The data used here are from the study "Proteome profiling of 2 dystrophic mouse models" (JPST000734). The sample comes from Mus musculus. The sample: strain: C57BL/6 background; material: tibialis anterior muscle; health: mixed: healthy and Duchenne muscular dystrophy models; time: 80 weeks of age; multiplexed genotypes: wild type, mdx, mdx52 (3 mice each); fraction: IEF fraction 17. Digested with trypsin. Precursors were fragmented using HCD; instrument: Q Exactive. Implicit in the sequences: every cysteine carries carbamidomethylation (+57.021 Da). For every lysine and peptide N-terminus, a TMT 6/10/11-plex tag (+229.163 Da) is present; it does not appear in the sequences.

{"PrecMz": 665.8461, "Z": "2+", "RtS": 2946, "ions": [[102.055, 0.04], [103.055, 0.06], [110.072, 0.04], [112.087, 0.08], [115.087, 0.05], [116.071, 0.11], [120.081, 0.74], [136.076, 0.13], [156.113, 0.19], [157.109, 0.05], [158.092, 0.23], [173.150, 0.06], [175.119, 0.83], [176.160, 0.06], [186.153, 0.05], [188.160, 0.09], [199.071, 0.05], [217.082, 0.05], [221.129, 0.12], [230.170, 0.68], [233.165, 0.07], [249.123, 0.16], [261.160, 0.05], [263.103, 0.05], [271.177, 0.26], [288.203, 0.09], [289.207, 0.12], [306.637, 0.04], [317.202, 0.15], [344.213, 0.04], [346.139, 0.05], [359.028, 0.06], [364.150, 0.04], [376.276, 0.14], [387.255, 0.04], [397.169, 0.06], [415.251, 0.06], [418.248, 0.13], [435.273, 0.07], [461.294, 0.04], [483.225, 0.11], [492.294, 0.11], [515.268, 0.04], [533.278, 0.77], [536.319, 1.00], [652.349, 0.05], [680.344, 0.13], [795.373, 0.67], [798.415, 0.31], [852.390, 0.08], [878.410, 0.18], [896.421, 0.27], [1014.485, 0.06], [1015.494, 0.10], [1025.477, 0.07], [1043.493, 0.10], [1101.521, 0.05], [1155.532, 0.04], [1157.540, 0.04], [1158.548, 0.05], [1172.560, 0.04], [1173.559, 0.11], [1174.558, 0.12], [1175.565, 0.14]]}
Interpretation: STDFDTFLR
Confidence in the match: secure, 99%
PTMs: only the fixed ones; Elemental formula: C57[13C]4H92N13[15N]O19; Theoretical neutral mass: 1329.6768 Da; Precursor mass error: +0.7 ppm; Intensity explained: 78%; Backbone bonds with an ion: 8 of 8; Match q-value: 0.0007; From protein: Titin (Ttn, A2ASS6); Location: 21533-21541; Species: Mus musculus; Measured neutral mass: 1329.678 Da; Stretches of unproven order: none
Annotated peaks: {"immonium R-NH3": 112.087, "immonium F": 120.081, "y1-H2O": 157.109, "y1-NH3": 158.092, "y1": 175.119, "TD-H2O internal": 199.071, "TD internal": 217.082, "TF-CO internal": 221.129, "tag ion": 230.170, "FL-CO internal": 233.165, "TF internal": 249.123, "FL internal": 261.160, "DF internal": 263.103, "y2-NH3": 271.177, "y2": 288.203, "a1": 289.207, "b1": 317.202, "TDF-H2O internal": 346.139, "TDF internal": 364.150, "b2": 418.248, "y3": 435.273, "b3-H2O": 515.268, "b3": 533.278, "y4": 536.319, "a4": 652.349, "b4": 680.344, "b5": 795.373, "y6": 798.415, "b6-H2O": 878.410, "b6": 896.421, "y8": 1014.485, "a7": 1015.494, "b7-H2O": 1025.477, "b7": 1043.493}